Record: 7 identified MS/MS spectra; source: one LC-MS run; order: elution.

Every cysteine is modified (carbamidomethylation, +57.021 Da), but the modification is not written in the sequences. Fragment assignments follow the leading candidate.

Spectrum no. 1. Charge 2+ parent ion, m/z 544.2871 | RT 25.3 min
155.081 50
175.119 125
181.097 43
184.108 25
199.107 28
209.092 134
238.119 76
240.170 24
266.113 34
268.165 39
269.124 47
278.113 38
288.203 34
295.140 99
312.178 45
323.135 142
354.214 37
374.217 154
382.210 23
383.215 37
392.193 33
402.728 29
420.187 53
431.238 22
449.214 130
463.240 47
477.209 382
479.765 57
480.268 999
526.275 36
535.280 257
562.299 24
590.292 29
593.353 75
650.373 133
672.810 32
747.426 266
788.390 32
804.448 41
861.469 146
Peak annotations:
175.119 y1 +R
312.178 y2 +H
383.215 y3 +A
480.268 y4 +P
593.353 y5 +L
650.373 y6 +G
747.426 y7 +P
374.217 y7++
804.448 y8 +G
402.728 y8++
861.469 y9 +G
431.238 y9++
479.765 y10++ +P
463.240 y4-NH3
209.092 b2-H2O
266.113 b3-H2O
323.135 b4-H2O
420.187 b5-H2O
477.209 b6-H2O
590.292 b7-H2O
199.107 a2
535.280 precursor-H2O++
155.081 internal-PG
268.165 internal-PGL
269.124 internal-GGPG
Assignment: EPGGPGLPAHR
Reliability: 99%
Modifications: none
Chemical formula: C47H74N16O14
Matched intensity: 83%
Protein: Rho GTPase-activating protein 22 (ARHGAP22, Q7Z5H3)
Taxon: Homo sapiens
Measured neutral mass: 1086.560 Da

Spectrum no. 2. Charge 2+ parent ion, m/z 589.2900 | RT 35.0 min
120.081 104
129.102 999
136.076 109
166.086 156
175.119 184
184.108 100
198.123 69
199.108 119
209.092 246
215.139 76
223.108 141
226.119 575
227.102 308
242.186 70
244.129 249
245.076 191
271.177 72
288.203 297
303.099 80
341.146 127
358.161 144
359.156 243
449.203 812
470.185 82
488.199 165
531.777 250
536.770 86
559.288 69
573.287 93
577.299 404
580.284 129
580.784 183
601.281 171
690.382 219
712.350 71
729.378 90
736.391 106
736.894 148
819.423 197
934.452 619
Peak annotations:
166.086 y1 +F
223.108 y2 +G
449.203 y4 +PQ[Deamidated]
577.299 y5 +K
690.382 y6 +I
819.423 y7 +E
934.452 y8 +D
531.777 y9++ +K
244.129 b2 +DK
359.156 b3 +D
488.199 b4 +E
601.281 b5 +I
729.378 b6 +K
226.119 b2-H2O
227.102 b2-NH3
341.146 b3-H2O
470.185 b4-H2O
712.350 b6-NH3
573.287 a5
580.284 precursor-H2O++
242.186 internal-IK
245.076 internal-DE
358.161 internal-DEI
120.081 imm(F)
580.784 precursor-H2O++ M+1
Assignment: DKDEIKPQ[Deamidated]GF
Reliability: 99%
Modifications: deamidation on Q8
Chemical formula: C52H80N12O19
Matched intensity: 68%
Protein: Rho GTPase-activating protein 22 (ARHGAP22, Q7Z5H3)
Taxon: Homo sapiens
Measured neutral mass: 1176.565 Da

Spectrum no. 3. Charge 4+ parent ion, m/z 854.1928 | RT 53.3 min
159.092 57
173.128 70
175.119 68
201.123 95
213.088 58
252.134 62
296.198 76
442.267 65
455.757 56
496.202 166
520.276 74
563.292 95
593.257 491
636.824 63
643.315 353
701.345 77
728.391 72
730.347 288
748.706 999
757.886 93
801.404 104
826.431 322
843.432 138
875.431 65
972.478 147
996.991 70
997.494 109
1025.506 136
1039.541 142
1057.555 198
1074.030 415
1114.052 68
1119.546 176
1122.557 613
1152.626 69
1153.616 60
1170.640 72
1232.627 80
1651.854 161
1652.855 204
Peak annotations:
175.119 y1 +R
643.315 y7
730.347 y8 +S
843.432 y9 +I
972.478 y10 +E
1119.546 y11 +F
1232.627 y12 +L
1651.854 y16
826.431 y16++
996.991 y19++ +PED
1025.506 y20++ +G
1074.030 y21++ +P
1122.557 y22++ +P
748.706 y22+++
201.123 b2 +IS
442.267 b4 +LQ
728.391 b7 +GTQ
1057.555 b10 +VTE
1170.640 b11 +L
875.431 y17-NH3++
1114.052 y22-NH3++
296.198 b3-H2O
1039.541 b10-H2O
1152.626 b11-H2O
1153.616 b11-NH3
173.128 a2
213.088 internal-DP
252.134 internal-PPG
496.202 internal-PGPED
593.257 internal-PPGPED
997.494 y19++ M+1
1652.855 y16 M+1
Assignment: ISLQGTQVTELPPGPEDPGKHLFEISPGGAGER
Reliability: 99%
Modifications: none
Chemical formula: C150H237N41O50
Matched intensity: 91%
Protein: Rho GTPase-activating protein 22 (ARHGAP22, Q7Z5H3)
Taxon: Homo sapiens
Measured neutral mass: 3412.742 Da

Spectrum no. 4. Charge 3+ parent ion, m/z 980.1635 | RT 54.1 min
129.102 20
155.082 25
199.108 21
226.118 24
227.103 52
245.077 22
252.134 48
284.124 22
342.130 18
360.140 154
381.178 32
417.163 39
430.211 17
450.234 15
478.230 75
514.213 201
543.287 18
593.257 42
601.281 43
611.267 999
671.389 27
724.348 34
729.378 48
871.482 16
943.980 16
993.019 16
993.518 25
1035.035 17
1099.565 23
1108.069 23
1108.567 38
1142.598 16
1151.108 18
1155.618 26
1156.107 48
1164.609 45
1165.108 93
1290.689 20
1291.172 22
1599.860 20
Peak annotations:
360.140 y3 +PED
417.163 y4 +G
514.213 y5 +P
611.267 y6 +P
724.348 y7 +L
601.281 b5
729.378 b6 +K
993.019 b18++
1108.069 b20++ +TE
1164.609 b21++ +L
245.077 y2-H2O
593.257 y6-H2O
226.118 b2-H2O
227.103 b2-NH3
342.130 b3-NH3
1035.035 b19-NH3++
1099.565 b20-NH3++
1156.107 b21-NH3++
155.082 internal-PG
252.134 internal-PPG
284.124 internal-GPE
381.178 internal-PGPE
430.211 internal-PQGF
478.230 internal-PPGPE
993.518 b18++ M+1
1108.567 b20++ M+1
1165.108 b21++ M+1
Assignment: DKDEIKPQGFISLQGTQVTELPPGPED
Reliability: 90%
Modifications: none
Chemical formula: C129H204N32O46
Matched intensity: 90%
Protein: Rho GTPase-activating protein 22 (ARHGAP22, Q7Z5H3)
Taxon: Homo sapiens
Measured neutral mass: 2937.469 Da

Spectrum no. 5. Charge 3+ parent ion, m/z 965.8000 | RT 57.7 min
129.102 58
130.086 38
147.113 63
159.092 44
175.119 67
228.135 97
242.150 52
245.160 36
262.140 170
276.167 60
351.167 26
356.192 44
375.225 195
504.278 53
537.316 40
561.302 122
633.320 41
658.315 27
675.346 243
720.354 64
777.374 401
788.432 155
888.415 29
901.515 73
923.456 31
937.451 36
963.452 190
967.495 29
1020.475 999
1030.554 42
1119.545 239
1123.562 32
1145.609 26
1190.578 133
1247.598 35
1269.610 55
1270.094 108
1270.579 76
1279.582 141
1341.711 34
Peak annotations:
175.119 y1 +R
276.167 y2 +T
504.278 y4 +EV
633.320 y5 +E
720.354 y6 +S
777.374 y7 +G
963.452 y8 +W
1020.475 y9 +G
1119.545 y10 +V
1190.578 y11 +A
242.150 a3
228.135 internal-GGL
356.192 internal-GGLQ
159.092 imm(W)
Assignment: TAPVPEGPTSPRGGLQCAVGWGSEEVTR
Reliability: 90%
Modifications: only the fixed ones
Chemical formula: C123H195N37O42S
Matched intensity: 56%
Protein: Rho GTPase-activating protein 22 (ARHGAP22, Q7Z5H3)
Taxon: Homo sapiens
Measured neutral mass: 2894.378 Da

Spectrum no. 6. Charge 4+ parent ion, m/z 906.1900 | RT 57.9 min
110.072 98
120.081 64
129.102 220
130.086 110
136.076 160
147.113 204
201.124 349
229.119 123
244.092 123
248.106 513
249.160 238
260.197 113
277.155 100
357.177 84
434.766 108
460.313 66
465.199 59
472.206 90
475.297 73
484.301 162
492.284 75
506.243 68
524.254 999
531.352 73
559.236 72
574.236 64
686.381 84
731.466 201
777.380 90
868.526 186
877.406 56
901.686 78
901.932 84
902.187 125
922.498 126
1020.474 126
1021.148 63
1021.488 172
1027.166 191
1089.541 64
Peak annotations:
147.113 y1 +K
260.197 y2 +L
460.313 y4 +SL
531.352 y5 +A
731.466 y7 +TV
868.526 y8 +H
434.766 y8++
484.301 y9++ +V
686.381 y13++
922.498 y17++
229.119 b2 +N[Deamidated]L
129.102 y1-H2O
130.086 y1-NH3
475.297 y9-H2O++
201.124 a2
357.177 internal-DLQ
472.206 internal-DLQD
110.072 imm(H)
120.081 imm(F)
Assignment: N[Deamidated]LVRDLQDSFDCGEKPLFDSTTDVHTVASLLK
Reliability: 85%
Not ruled out: anything else (15%)
Modifications: deamidation on N1
Chemical formula: C157H249N41O55S
Matched intensity: 42%
Protein: Rho GTPase-activating protein 22 (ARHGAP22, Q7Z5H3)
Taxon: Homo sapiens
Measured neutral mass: 3620.731 Da

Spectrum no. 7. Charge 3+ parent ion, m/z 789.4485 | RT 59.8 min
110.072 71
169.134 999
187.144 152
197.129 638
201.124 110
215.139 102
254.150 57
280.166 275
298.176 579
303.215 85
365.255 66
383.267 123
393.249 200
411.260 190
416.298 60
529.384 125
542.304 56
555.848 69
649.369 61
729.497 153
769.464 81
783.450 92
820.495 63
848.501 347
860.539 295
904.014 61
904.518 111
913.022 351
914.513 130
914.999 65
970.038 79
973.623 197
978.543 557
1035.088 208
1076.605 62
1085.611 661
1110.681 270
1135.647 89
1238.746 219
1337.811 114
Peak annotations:
303.215 y2 +RK
416.298 y3 +I
529.384 y4 +L
729.497 y6 +TV
365.255 y6++
860.539 y7 +M
973.623 y8 +L
1110.681 y9 +H
555.848 y9++
1238.746 y10 +Q
1337.811 y11 +V
769.464 y13++ +SL
848.501 y15++ +GT
913.022 y16++ +E
978.543 y17++ +M
1035.088 y18++ +I
1085.611 y19++ +T
197.129 b2 +PV
298.176 b3 +T
411.260 b4 +I
542.304 b5 +M
904.014 y16-H2O++
970.038 y17-NH3++
1076.605 y19-H2O++
280.166 b3-H2O
393.249 b4-H2O
169.134 a2
383.267 a4
783.450 precursor-H2O+++
187.144 internal-TI-CO
201.124 internal-VT
215.139 internal-TI
110.072 imm(H)
904.518 y16-H2O++ M+1
Assignment: PVTIMEGTSLVQHLMTVLIRK
Reliability: 99%
Modifications: none
Chemical formula: C105H184N28O29S2
Matched intensity: 94%
Protein: Rho GTPase-activating protein 22 (ARHGAP22, Q7Z5H3)
Taxon: Homo sapiens
Measured neutral mass: 2365.324 Da

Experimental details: The sample comes from Homo sapiens. Fragmentation technique: HCD.